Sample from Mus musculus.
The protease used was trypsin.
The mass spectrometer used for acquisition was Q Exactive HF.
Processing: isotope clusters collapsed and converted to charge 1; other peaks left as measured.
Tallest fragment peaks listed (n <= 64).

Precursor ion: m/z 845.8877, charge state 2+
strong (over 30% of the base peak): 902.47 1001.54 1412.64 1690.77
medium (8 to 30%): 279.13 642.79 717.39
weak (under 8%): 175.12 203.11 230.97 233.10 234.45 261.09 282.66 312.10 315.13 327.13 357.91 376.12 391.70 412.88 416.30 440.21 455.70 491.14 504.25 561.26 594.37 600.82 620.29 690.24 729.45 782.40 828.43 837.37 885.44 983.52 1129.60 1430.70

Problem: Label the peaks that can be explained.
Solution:
* 416.30 = y3
* 717.39 = y6
* 902.47 = y8
* 1001.54 = y9
* 1129.60 = y10
* 600.82 = y11++
* 1430.70 = y13
* 261.09 = b2
* 376.12 = b3
* 491.14 = b4
* 690.24 = b6
* 828.43 = y7-NH3
* 885.44 = y8-NH3
* 983.52 = y9-H2O
* 233.10 = a2
* 837.37 = prec-NH3++
* 1690.77 = prec
* 315.13 = int DAQ

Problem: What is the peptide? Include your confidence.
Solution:
#1 MEDDAQVGQGEDLRK (prob. 99%)

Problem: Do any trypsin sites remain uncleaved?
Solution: 1 skipped, after R14.

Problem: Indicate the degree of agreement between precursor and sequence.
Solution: Error in ppm: -1.2 (calculated m/z 845.8887).